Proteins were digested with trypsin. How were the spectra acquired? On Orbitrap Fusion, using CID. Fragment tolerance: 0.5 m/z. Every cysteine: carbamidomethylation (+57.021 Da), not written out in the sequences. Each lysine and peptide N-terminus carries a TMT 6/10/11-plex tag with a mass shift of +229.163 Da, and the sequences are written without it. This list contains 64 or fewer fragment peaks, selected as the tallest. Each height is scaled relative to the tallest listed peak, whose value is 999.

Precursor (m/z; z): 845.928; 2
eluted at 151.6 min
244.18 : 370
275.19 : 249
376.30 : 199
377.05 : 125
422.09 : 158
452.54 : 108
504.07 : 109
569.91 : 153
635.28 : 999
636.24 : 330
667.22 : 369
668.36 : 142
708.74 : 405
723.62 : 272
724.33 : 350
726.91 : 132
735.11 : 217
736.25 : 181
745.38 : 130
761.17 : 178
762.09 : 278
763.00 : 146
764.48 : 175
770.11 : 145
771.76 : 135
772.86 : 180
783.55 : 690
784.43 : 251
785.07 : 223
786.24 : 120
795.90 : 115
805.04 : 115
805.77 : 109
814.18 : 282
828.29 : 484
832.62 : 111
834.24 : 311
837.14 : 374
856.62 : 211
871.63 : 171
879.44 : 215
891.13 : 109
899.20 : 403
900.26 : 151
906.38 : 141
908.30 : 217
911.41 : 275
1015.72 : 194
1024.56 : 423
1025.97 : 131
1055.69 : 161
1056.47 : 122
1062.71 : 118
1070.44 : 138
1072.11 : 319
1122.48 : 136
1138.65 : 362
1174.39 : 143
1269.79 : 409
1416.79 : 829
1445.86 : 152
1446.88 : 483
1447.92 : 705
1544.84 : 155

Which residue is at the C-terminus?
Glutamine, written Q.

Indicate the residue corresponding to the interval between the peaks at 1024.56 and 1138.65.
Observed 114.09, residue mass 114.04, matched to asparagine (N).

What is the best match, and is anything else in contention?
AATYFQLNMFQQ [0.99]

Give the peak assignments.
| m/z | ion |
|---|---|
| 275.19 | y2 +QQ |
| 422.09 | y3 +F |
| 667.22 | y5 +NM |
| 908.30 | y7 +QL |
| 1055.69 | y8 +F |
| 783.55 | b5 |
| 911.41 | b6 +Q |
| 1024.56 | b7 +L |
| 1138.65 | b8 +N |
| 1269.79 | b9 +M |
| 1416.79 | b10 +F |
| 1544.84 | b11 +Q |
| 837.14 | prec-H2O(2+) |
| 668.36 | y5 M+1 |
| 784.43 | b5 M+1 |

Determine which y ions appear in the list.
y2, y3, y5, y7 and y8.

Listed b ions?
b5, b6, b7, b8, b9, b10 and b11.

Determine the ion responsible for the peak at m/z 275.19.
m/z 275.19, ion y2, the last 2 residues (QQ), charge 1+.